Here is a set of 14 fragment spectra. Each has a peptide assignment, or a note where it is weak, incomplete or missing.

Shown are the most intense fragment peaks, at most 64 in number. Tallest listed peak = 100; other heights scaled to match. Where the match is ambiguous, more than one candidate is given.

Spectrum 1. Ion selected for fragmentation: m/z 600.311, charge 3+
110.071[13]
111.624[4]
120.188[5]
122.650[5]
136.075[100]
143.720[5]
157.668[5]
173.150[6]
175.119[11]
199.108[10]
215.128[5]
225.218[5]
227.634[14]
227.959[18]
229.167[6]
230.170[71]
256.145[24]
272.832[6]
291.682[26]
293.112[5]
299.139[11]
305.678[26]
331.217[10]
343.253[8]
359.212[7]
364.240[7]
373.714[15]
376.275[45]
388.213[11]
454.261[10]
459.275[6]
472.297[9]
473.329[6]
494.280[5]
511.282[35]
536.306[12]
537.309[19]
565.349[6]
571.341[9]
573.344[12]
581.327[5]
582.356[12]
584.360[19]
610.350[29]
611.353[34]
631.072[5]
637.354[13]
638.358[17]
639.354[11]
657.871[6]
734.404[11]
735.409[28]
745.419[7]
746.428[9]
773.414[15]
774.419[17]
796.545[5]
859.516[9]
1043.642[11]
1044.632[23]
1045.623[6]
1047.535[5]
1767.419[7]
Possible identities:
1) [TMT6plex]-SHGVYYEPTC[Carbamidomethyl]K[TMT6plex] (99%)
From protein: 26-29kD-proteinase (CtsK1, Q9V3U6) | Observed mass: 1797.911 Da | Order taken from the database: S1-H2, Y6-E7
Annotated peaks: 376.275 y1 | 536.306 y2 | 637.354 y3 | 734.404 y4 | 454.261 b2 | 227.634 b2++ | 511.282 b3 | 256.145 b3++ | 610.350 b4 | 305.678 b4++ | 773.414 b5 | 582.356 a4 | 745.419 a5 | 110.071 imm(H) | 136.075 imm(Y) | 230.170 tag ion

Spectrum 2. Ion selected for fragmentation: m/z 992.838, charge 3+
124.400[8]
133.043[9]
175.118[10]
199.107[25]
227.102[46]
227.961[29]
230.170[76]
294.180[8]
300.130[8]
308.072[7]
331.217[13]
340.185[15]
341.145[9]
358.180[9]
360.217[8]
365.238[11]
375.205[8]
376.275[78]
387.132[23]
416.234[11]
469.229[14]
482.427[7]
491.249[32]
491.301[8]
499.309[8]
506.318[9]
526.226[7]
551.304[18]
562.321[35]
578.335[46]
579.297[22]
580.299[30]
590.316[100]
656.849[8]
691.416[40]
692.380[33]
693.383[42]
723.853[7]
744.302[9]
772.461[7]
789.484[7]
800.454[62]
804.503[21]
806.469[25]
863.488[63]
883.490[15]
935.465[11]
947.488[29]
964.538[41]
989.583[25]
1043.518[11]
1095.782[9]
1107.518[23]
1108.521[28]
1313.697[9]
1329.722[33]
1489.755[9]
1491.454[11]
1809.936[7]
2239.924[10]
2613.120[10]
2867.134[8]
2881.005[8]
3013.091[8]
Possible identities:
1) [TMT6plex]-TC[Carbamidomethyl]VPLM[Oxidation]C[Carbamidomethyl]PELEAPENGQLLSDK[TMT6plex] via the M+1 peak (99%)
From protein: Uninflatable, isoform C (uif, E1JHA6) | Observed mass: 2975.492 Da (M+1 peak) | Order taken from the database: P4-L5, P8-A12, P13-N15, G16-Q17
Annotated peaks: 376.275 y1 | 491.301 y2 | 578.335 y3 | 691.416 y4 | 804.503 y5 | 989.583 y7 | 1329.722 y10 | 331.217 b1 | 491.249 b2 | 590.316 b3 | 800.454 b5 | 947.488 b6 | 1107.518 b7 | 656.849 y10-NH3++ | 883.490 b6-CH4SO | 1043.518 b7-CH4SO | 562.321 a3 | 772.461 a5 | 199.107 internal PE-CO | 227.102 internal PE | 300.130 internal NGQ | 308.072 internal M[Oxidation]C[Carbamidomethyl] | 340.185 internal PEL | 341.145 internal PEN | 358.180 internal PLM[Oxidation] | 387.132 internal C[Carbamidomethyl]PE | 469.229 internal PELE | 526.226 internal PENGQ | 744.302 internal PLM[Oxidation]C[Carbamidomethyl]PE | 133.043 imm(C(cam)) | 230.170 tag ion | 1108.521 b7 M+1

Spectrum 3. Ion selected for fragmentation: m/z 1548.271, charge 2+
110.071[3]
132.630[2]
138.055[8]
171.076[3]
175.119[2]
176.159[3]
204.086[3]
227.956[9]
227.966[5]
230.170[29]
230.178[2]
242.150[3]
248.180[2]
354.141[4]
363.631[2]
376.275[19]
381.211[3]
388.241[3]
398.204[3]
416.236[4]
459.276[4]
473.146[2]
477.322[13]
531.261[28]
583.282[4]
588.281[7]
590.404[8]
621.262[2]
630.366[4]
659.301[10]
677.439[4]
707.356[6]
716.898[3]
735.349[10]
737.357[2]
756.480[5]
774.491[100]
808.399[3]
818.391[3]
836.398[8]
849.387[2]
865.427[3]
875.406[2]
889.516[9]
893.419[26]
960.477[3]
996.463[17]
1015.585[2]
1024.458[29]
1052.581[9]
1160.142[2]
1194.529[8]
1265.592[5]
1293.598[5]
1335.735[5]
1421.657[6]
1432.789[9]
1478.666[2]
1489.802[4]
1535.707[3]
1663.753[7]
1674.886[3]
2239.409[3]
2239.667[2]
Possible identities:
1) [TMT6plex]-GEDGFTGMP[Oxidation]GVQGGAGPP[Oxidation]GIYDPSLTK[TMT6plex] (75%)
2) other (25%)
Observed mass: 3094.527 Da
Annotated peaks: 376.275 y1 | 477.322 y2 | 590.404 y3 | 677.439 y4 | 774.491 y5 | 889.516 y6 | 1052.581 y7 | 1335.735 y10 | 1432.789 y11 | 1489.802 y12 | 1674.886 y15 | 416.236 b2 | 531.261 b3 | 588.281 b4 | 735.349 b5 | 836.398 b6 | 893.419 b7 | 1024.458 b8 | 1194.529 b10 | 1293.598 b11 | 1421.657 b12 | 1478.666 b13 | 1535.707 b14 | 1663.753 b16 | 756.480 y5-H2O | 818.391 b6-H2O | 875.406 b7-H2O | 388.241 a2 | 707.356 a5 | 808.399 a6 | 865.427 a7 | 996.463 a8 | 171.076 internal P[Oxidation]G | 381.211 internal PP[Oxidation]GI | 398.204 internal P[Oxidation]GVQ | 659.301 internal PP[Oxidation]GIYD | 230.170 tag ion

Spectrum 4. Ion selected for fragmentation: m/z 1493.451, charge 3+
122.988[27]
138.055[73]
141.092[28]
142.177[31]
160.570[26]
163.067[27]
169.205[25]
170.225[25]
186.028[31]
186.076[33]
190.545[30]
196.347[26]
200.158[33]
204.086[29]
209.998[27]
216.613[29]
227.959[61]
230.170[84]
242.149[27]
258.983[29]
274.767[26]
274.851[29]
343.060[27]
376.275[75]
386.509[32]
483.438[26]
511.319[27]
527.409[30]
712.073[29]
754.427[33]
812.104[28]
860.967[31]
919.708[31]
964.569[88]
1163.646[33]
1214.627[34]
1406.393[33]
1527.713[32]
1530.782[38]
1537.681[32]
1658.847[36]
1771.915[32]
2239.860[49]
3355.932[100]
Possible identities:
1) [TMT6plex]-YIGYTTNFNNIQIFPETQLGQLNDIGLDTPISYQK[TMT6plex] via the M+1 peak (55%)
2) other (45%)
Observed mass: 4477.331 Da (M+1 peak)
Annotated peaks: 376.275 y1 | 754.427 y4 | 964.569 y6 | 1530.782 b11 | 1658.847 b12 | 1771.915 b13 | 230.170 tag ion

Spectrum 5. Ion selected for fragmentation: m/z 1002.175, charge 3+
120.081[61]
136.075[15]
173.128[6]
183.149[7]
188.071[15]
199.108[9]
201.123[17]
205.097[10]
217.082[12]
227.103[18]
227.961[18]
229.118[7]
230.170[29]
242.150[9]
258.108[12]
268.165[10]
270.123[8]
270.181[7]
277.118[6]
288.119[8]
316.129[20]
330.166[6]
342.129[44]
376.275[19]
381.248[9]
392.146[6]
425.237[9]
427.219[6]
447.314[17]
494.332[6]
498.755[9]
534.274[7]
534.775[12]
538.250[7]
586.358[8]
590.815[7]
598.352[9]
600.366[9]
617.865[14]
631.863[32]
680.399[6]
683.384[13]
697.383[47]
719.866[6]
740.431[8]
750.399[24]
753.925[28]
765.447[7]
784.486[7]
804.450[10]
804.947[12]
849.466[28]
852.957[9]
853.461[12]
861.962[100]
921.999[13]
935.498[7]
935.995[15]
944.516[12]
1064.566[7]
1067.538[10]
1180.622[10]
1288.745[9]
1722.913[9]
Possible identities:
1) [TMT6plex]-DK[TMT6plex]VSLTC[Carbamidomethyl]MITDFFPEDITVEW (90%)
Observed mass: 3003.503 Da | Order taken from the database: D1-C7, F13-E20
Annotated peaks: 205.097 y1 | 631.863 b7++ | 697.383 b8++ | 753.925 b9++ | 804.450 b10++ | 1722.913 b11 | 861.962 b11++ | 935.498 b12++ | 316.129 y2-H2O | 852.957 b11-H2O++ | 330.166 internal ITD | 342.129 internal PED | 120.081 imm(F) | 230.170 tag ion | 804.947 b10++ M+1 | 853.461 b11-H2O++ M+1 | 935.995 b12++ M+1

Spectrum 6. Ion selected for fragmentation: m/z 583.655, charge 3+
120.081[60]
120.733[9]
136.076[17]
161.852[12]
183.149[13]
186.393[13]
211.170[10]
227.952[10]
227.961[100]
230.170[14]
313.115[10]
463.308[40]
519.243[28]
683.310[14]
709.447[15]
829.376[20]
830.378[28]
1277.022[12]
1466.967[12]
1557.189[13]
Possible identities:
1) [TMT6plex]-EC[Carbamidomethyl]YFPIFVSK[TMT6plex] via the M+1 peak (85%)
2) other (15%)
Observed mass: 1747.943 Da (M+1 peak) | Order taken from the database: E1-C2, Y3-F4, P5-I6, F7-V8, S9-K10
Annotated peaks: 463.308 y2 | 709.447 y4 | 519.243 b2 | 829.376 b4 | 120.081 imm(F) | 136.076 imm(Y) | 230.170 tag ion | 830.378 b4 M+1

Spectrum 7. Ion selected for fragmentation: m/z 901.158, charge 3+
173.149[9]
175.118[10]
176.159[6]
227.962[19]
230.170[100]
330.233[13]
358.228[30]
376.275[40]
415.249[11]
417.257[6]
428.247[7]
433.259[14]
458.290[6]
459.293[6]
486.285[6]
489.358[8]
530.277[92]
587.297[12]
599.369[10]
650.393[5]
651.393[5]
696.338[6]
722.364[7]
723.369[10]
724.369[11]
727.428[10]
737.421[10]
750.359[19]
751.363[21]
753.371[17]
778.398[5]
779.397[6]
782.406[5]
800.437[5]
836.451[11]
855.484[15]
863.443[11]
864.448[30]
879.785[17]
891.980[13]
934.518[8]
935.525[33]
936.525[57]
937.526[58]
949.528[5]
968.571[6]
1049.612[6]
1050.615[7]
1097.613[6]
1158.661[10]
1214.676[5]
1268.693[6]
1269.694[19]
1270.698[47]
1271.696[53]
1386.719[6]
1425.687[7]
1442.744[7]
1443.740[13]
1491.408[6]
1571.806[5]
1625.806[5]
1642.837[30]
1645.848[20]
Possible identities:
1) [TMT6plex]-QQLQQIEGSETAPLTTNQQK[TMT6plex] via the M+1 peak (90%)
From protein: Protein gone early (goe, Q9XZ14) | Observed mass: 2700.452 Da (M+1 peak) | Order taken from the database: G8-A12, P13-Q19
Annotated peaks: 376.275 y1 | 1158.661 y8 | 358.228 b1 | 486.285 b2 | 599.369 b3 | 727.428 b4 | 855.484 b5 | 968.571 b6 | 1097.613 b7 | 330.233 a1 | 458.290 a2 | 230.170 tag ion

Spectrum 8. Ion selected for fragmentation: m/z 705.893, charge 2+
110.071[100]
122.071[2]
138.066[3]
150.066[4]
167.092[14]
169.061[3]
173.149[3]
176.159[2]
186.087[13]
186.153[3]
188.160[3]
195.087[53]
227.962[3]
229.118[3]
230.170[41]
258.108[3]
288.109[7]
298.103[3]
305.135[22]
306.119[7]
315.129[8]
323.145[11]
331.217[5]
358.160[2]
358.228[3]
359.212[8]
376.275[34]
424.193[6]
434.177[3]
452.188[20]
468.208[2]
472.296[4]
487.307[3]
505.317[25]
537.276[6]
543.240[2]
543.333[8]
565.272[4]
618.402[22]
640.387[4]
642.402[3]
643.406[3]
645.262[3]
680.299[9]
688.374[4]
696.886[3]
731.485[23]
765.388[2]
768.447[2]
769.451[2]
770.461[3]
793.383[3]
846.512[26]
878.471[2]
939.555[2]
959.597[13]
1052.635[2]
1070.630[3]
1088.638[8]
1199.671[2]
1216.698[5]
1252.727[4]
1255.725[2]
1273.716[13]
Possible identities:
1) HGQEIDLLEK[TMT6plex] (99%)
From protein: Lamin Dm0 (Lam, P08928) | Observed mass: 1409.771 Da | Order taken from the database: none
Annotated peaks: 376.275 y1 | 505.317 y2 | 618.402 y3 | 731.485 y4 | 846.512 y5 | 959.597 y6 | 1088.638 y7 | 1216.698 y8 | 1273.716 y9 | 195.087 b2 | 323.145 b3 | 452.188 b4 | 565.272 b5 | 680.299 b6 | 793.383 b7 | 487.307 y2-H2O | 1070.630 y7-H2O | 1199.671 y8-NH3 | 305.135 b3-H2O | 306.119 b3-NH3 | 434.177 b4-H2O | 167.092 a2 | 424.193 a4 | 537.276 a5 | 765.388 a7 | 696.886 p-H2O++ | 186.087 internal GQ | 229.118 internal ID | 258.108 internal QE | 315.129 internal GQE | 358.160 internal EID | 110.071 imm(H) | 230.170 tag ion

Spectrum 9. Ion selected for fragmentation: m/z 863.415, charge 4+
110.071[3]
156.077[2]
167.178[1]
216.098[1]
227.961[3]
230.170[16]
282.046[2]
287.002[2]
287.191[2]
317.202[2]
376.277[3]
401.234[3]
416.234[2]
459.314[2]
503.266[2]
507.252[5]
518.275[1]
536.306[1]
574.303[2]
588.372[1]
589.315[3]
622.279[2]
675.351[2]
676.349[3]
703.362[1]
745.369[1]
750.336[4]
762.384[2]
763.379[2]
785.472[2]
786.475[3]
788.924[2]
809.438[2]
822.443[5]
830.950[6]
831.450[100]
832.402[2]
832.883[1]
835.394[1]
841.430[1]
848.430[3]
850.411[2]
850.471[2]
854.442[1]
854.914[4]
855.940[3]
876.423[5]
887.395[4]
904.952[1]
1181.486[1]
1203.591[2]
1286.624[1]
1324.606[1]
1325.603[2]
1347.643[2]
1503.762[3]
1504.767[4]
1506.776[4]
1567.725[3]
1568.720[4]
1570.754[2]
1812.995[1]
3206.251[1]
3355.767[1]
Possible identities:
1) [TMT6plex]-SSNASSSQSQEEK[TMT6plex]PTSQLNN[Deamidated]HQDASSSR (40%)
2) [TMT6plex]-SSNASSSQSQEEK[TMT6plex]PTSQLN[Deamidated]NHQDASSSR (35%)
3) [TMT6plex]-SSNASSSQSQEEK[TMT6plex]PTSQ[Deamidated]LNNHQDASSSR (10%)
4) other (15%)
From protein: CIN85 and CD2AP related, isoform J (cindr, A0A0B4KI34) | Observed mass: 3449.631 Da
Annotated peaks for the leading candidate: 507.252 y5 | 622.279 y6 | 750.336 y7 | 887.395 y8 | 1567.725 y27++ | 317.202 b1 | 518.275 b3 | 589.315 b4 | 676.349 b5 | 763.379 b6 | 850.411 b7 | 904.952 b13++ | 745.369 b6-H2O | 832.402 b7-H2O | 110.071 imm(H) | 230.170 tag ion

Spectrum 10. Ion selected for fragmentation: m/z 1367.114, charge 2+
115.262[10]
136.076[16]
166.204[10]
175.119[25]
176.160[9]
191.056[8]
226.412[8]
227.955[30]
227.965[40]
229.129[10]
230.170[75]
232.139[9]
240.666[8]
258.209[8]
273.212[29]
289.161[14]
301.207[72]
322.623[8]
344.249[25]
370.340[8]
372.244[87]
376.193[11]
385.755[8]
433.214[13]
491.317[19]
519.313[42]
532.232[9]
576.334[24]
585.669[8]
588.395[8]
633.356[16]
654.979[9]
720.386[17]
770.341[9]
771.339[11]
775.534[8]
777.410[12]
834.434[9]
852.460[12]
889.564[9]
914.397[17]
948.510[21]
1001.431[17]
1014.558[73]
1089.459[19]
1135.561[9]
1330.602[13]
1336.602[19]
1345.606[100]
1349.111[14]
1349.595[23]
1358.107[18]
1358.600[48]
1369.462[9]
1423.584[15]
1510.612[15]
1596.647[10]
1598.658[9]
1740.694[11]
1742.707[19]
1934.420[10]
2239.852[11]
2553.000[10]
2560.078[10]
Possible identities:
1) [TMT6plex]-AAFGGSGGRGSSSGGGYSSGSSSYGSGGR via the M+3 peak (90%)
From protein: Keratin, type II cytoskeletal 2 epidermal (KRT2, P35908) | Observed mass: 2732.213 Da (M+3 peak) | Order taken from the database: G10-S11, S12-S18, G20-S21, S22-Y24
Annotated peaks: 175.119 y1 | 232.139 y2 | 289.161 y3 | 376.193 y4 | 433.214 y5 | 770.341 y8 | 914.397 y10 | 1001.431 y11 | 1596.647 y18 | 1740.694 y20 | 301.207 b1 | 372.244 b2 | 519.313 b3 | 576.334 b4 | 633.356 b5 | 720.386 b6 | 777.410 b7 | 834.434 b8 | 273.212 a1 | 344.249 a2 | 491.317 a3 | 136.076 imm(Y) | 230.170 tag ion | 771.339 y8 M+1

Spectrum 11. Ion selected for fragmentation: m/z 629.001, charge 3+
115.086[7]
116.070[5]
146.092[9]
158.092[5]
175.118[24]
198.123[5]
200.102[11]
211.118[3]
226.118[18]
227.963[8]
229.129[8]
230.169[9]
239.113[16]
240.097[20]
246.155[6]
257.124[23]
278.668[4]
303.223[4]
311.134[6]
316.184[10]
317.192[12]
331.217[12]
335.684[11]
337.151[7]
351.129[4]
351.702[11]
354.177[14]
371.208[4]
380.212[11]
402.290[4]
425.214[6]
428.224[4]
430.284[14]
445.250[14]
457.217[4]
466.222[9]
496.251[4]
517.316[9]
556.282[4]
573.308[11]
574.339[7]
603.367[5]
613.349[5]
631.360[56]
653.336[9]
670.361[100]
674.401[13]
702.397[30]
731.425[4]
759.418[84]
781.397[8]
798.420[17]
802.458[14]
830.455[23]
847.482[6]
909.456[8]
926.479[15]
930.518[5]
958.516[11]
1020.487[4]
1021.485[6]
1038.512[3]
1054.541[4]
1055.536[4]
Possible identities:
1) [TMT6plex]-TVSGGAGAQQQPQQAAR via the M+1 peak (99%)
From protein: Tweek, isoform J (tweek, X2JA38) | Observed mass: 1883.981 Da (M+1 peak) | Order taken from the database: none
Annotated peaks: 175.118 y1 | 246.155 y2 | 317.192 y3 | 445.250 y4 | 573.308 y5 | 670.361 y6 | 335.684 y6++ | 798.420 y7 | 926.479 y8 | 1054.541 y9 | 331.217 b1 | 430.284 b2 | 517.316 b3 | 574.339 b4 | 631.360 b5 | 702.397 b6 | 759.418 b7 | 830.455 b8 | 958.516 b9 | 158.092 y1-NH3 | 229.129 y2-NH3 | 428.224 y4-NH3 | 556.282 y5-NH3 | 653.336 y6-NH3 | 781.397 y7-NH3 | 909.456 y8-NH3 | 613.349 b5-H2O | 303.223 a1 | 402.290 a2 | 603.367 a5 | 674.401 a6 | 731.425 a7 | 802.458 a8 | 930.518 a9 | 198.123 internal QP-CO | 200.102 internal AQ | 226.118 internal QP | 257.124 internal QQ | 354.177 internal QQP | 425.214 internal PQQA | 496.251 internal PQQAA | 230.169 tag ion | 1055.536 y9 M+1

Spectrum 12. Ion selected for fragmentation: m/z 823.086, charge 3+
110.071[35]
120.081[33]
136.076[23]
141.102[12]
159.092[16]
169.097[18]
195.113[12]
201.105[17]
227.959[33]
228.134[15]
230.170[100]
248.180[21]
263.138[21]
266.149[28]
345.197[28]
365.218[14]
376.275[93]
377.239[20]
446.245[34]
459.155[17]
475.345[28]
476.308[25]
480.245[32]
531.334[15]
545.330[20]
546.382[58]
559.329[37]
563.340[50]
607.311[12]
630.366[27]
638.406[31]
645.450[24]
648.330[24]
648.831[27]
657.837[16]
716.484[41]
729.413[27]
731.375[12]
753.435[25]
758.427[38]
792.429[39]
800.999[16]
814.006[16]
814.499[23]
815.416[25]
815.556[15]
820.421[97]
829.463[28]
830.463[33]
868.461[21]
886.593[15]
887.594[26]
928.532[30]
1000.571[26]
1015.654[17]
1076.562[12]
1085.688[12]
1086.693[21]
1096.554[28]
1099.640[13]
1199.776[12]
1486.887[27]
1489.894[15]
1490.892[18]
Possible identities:
1) [TMT6plex]-FVSPC[Carbamidomethyl]PPAVDAPMDDYVK[TMT6plex] via the M+1 peak (99%)
From protein: Eukaryotic translation initiation factor 3 subunit L (eIF3l, Q9VTU4) | Observed mass: 2466.236 Da (M+1 peak) | Order taken from the database: P4-C5, P6-A11, P12-M13
Annotated peaks: 376.275 y1 | 475.345 y2 | 638.406 y3 | 753.435 y4 | 868.461 y5 | 1096.554 y7 | 377.239 b1 | 476.308 b2 | 563.340 b3 | 820.421 b5 | 545.330 b3-H2O | 792.429 a5 | 266.149 internal PPA | 365.218 internal PPAV | 459.155 internal PMDD | 480.245 internal PPAVD | 120.081 imm(F) | 136.076 imm(Y) | 230.170 tag ion

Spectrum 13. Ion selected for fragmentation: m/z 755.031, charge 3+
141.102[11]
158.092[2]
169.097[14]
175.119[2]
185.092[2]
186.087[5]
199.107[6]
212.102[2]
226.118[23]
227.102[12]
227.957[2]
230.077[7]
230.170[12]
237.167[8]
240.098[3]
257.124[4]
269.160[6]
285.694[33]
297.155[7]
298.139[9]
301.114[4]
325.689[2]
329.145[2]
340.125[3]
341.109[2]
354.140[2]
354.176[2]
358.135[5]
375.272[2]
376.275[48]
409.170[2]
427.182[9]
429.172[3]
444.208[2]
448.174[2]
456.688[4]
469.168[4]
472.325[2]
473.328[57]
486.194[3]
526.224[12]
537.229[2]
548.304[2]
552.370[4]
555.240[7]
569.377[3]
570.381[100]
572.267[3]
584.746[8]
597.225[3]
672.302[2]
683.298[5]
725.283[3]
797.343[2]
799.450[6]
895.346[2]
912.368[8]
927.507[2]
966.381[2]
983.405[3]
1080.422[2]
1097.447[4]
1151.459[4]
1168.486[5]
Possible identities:
1) PEAEQQNDANAPAGAGGDPPK[TMT6plex] (99%)
Observed mass: 2262.071 Da | Order taken from the database: P1-E2, P12-A13, G14-A15, G16-D18
Annotated peaks: 376.275 y1 | 473.328 y2 | 237.167 y2++ | 570.381 y3 | 285.694 y3++ | 799.450 y6 | 927.507 y8 | 548.304 y10++ | 227.102 b2 | 298.139 b3 | 427.182 b4 | 555.240 b5 | 683.298 b6 | 797.343 b7 | 912.368 b8 | 983.405 b9 | 1097.447 b10 | 1168.486 b11 | 552.370 y3-H2O | 409.170 b4-H2O | 537.229 b5-H2O | 895.346 b8-NH3 | 966.381 b9-NH3 | 1080.422 b10-NH3 | 1151.459 b11-NH3 | 199.107 a2 | 141.102 internal AP-CO | 158.092 internal AN-CO | 169.097 internal AP | 186.087 internal AN | 226.118 internal PAG | 230.077 internal ND | 257.124 internal QQ | 297.155 internal APAG | 301.114 internal NDA | 329.145 internal AEQ | 354.176 internal ANAP | 358.135 internal QND | 429.172 internal QNDA | 486.194 internal QQND | 230.170 tag ion

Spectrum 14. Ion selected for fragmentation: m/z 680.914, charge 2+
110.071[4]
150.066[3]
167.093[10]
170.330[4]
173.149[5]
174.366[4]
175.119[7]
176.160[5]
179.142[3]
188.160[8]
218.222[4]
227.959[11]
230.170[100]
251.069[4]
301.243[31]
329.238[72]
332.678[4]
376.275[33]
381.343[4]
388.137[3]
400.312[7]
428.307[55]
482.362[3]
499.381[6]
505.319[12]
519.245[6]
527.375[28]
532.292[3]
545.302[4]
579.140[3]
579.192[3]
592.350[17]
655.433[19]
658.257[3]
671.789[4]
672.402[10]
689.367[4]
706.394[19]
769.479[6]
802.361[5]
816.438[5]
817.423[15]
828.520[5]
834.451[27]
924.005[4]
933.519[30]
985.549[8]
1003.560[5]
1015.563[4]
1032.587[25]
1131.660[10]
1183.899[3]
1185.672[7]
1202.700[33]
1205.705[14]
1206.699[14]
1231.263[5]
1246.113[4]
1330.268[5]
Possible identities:
1) [TMT6plex]-VVVQNSQ[Deamidated]K[TMT6plex] (99%)
From protein: Spectrin beta chain (beta-Spec, Q00963) | Observed mass: 1359.813 Da | Order taken from the database: none
Annotated peaks: 376.275 y1 | 505.319 y2 | 592.350 y3 | 706.394 y4 | 834.451 y5 | 933.519 y6 | 1032.587 y7 | 329.238 b1 | 428.307 b2 | 527.375 b3 | 655.433 b4 | 769.479 b5 | 985.549 b7 | 689.367 y4-NH3 | 816.438 y5-H2O | 817.423 y5-NH3 | 1015.563 y7-NH3 | 301.243 a1 | 400.312 a2 | 499.381 a3 | 672.402 p-NH3++ | 230.170 tag ion

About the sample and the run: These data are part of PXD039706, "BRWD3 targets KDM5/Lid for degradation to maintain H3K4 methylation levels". The biological material was derived from Drosophila melanogaster. Sample conditions: material: embryos; time: 18-24 h after egg laying; extract: anti-HA immunoprecipitation; mixed conditions: BRWD3-HA IP and Oregon-R control IP, 3 replicates each. Enzyme: trypsin. Acquisition details: instrument Orbitrap Fusion, fragmentation HCD.